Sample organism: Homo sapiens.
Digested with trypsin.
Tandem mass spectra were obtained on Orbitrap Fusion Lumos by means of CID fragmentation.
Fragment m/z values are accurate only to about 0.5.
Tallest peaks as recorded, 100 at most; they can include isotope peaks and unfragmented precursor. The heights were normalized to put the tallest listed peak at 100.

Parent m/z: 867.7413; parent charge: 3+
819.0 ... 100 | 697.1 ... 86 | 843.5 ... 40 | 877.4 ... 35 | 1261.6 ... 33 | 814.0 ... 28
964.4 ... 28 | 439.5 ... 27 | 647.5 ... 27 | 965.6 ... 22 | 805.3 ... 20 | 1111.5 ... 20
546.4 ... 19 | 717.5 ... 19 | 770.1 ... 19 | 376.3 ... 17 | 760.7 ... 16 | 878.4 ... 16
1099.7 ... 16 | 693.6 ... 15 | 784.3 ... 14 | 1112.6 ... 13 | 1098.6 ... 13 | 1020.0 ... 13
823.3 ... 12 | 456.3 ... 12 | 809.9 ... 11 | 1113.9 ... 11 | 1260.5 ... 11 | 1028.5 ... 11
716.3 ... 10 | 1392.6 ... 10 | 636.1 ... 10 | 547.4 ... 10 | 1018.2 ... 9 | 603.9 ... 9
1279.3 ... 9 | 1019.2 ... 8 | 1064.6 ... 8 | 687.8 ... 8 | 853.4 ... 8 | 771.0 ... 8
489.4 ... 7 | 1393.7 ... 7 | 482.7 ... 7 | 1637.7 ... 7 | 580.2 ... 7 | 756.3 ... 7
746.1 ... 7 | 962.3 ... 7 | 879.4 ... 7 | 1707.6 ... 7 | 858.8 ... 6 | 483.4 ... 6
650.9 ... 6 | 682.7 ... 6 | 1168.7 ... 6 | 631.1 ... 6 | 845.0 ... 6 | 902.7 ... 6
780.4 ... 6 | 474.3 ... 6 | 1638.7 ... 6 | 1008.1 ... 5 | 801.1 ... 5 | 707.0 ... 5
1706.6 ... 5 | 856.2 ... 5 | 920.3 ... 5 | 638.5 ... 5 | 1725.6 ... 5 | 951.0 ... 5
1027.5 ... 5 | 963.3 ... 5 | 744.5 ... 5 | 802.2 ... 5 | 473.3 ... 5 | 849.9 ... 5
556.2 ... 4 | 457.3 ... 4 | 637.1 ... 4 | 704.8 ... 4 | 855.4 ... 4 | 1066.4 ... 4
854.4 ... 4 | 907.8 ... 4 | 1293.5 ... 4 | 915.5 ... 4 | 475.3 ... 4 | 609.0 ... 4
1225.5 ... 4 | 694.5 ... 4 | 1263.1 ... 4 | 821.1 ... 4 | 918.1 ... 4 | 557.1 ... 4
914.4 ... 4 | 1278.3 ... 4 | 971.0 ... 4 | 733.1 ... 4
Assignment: (tmt)-FDSNEEDS(ph)ASVFSPSFGLK(tmt) [medium, 75%]; or (tmt)-FDSNEEDSAS(ph)VFSPSFGLK(tmt) [very low, 15%]; or (tmt)-FDS(ph)NEEDSASVFSPSFGLK(tmt) [very low, 5%]
The fragments leave the site open.
Protein match: DNA topoisomerase 2-beta (TOP2B, Q02880)
Protein positions: 1464-1482
Neutral mass: 2600.202 Da
Annotated peaks under the best match:
  819.0 b12^2
  697.1 b11-98^2
  877.4 y6
  814.0 b13-98^2
  964.4 y7
  439.5 y6^2
  647.5 b10-98^2
  805.3 b5-17
  1111.5 y8
  546.4 y3
  376.3 y1
  878.4 y6 M+1
  693.6 y4
  1112.6 y8 M+1
  1113.9 b18^2
  1028.5 b16^2
  1392.6 b11-98
  603.9 b9-98^2
  489.4 y2
  1393.7 b11-98 M+1
  1637.7 b12
  780.4 y5
  474.3 b2-18
  1638.7 b12 M+1
  1008.1 b17-98^2
  1066.4 b7
  1293.5 b10-98
  694.5 y4 M+1